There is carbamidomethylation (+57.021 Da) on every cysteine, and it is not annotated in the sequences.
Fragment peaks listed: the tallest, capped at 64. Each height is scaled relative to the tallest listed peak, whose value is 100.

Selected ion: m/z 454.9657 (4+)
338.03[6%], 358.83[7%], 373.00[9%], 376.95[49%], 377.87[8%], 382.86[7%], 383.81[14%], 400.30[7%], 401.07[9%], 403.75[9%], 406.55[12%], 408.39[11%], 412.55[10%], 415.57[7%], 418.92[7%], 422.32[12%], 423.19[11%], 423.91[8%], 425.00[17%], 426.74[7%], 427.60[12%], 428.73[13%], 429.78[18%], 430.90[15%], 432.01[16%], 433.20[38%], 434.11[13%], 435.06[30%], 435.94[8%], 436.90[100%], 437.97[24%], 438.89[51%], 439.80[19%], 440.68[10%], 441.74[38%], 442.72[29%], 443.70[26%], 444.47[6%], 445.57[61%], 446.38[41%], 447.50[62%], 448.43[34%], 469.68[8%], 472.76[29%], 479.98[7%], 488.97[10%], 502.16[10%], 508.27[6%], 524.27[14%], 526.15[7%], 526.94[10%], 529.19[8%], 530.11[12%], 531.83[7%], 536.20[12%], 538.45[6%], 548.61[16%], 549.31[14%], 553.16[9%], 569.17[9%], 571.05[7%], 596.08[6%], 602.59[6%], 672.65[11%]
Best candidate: ESPCRDSLESSPVEPK (probable, 90%)
Mods: only the fixed ones | Monoisotopic mass: 1815.8309 Da | Mass error: +1.5 ppm | Share of listed intensity explained: 9% | Order taken from the database: E1-L8, E9-K16
Peak labels: 436.90 -> y8++

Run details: Experimental condition: run type: standard; material: synthetic tryptic peptide pool. Mass spectrometer Orbitrap Fusion ETD, fragmentation CID. Expect fragment mass errors of up to 0.5 m/z. No biological sample was used; the peptides were synthesised.